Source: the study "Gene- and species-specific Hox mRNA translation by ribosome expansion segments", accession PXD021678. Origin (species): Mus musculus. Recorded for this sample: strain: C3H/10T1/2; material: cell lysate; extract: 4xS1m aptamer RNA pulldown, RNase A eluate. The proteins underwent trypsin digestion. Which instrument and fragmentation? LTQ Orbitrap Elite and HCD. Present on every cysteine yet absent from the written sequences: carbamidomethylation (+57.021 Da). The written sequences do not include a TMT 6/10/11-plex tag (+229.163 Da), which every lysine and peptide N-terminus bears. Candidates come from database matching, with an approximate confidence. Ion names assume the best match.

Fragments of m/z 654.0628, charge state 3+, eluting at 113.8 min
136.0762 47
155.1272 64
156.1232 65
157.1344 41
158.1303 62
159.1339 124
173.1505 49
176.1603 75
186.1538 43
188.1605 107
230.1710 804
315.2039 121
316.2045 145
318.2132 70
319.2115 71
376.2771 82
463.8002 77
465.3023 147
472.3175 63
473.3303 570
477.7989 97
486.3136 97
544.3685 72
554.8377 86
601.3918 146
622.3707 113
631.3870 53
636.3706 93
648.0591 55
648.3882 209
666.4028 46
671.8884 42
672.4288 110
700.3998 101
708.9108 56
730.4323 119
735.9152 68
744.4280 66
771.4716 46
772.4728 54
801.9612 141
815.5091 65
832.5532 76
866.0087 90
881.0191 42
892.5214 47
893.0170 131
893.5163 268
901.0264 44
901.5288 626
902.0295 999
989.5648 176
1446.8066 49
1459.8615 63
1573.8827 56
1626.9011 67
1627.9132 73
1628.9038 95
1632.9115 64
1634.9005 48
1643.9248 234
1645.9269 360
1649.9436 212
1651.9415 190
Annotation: 230.1710: cleaved tag; 473.3303: y2; 648.3882: precursor-NH3(3+); 989.5648: y8; 601.3918: y4; 672.4288: y5; 700.3998: b10-NH3(2+); 486.3136: b5(2+); 477.7989: b5-NH3(2+); 636.3706: b8-NH3(2+); 554.8377: b7-NH3(2+); 376.2771: y1; 544.3685: y3; 735.9152: b11-NH3(2+); 744.4280: b11(2+); 815.5091: b4; 708.9108: b10(2+); 648.0591: precursor-H2O(3+); 892.5214: y7; 136.0762: immonium Y; 671.8884: b9-NH3(2+)
Ranked matches:
* GKGNRPGYAGAPK (high, 99%)
PTMs: only the fixed ones | Monoisotopic mass: 1959.1623 Da | Share of listed intensity explained: 35% | Backbone bonds with an ion: 8 of 12 | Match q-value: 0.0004 | Protein's organism: Mus musculus | Precursor neutral mass: 1959.167 Da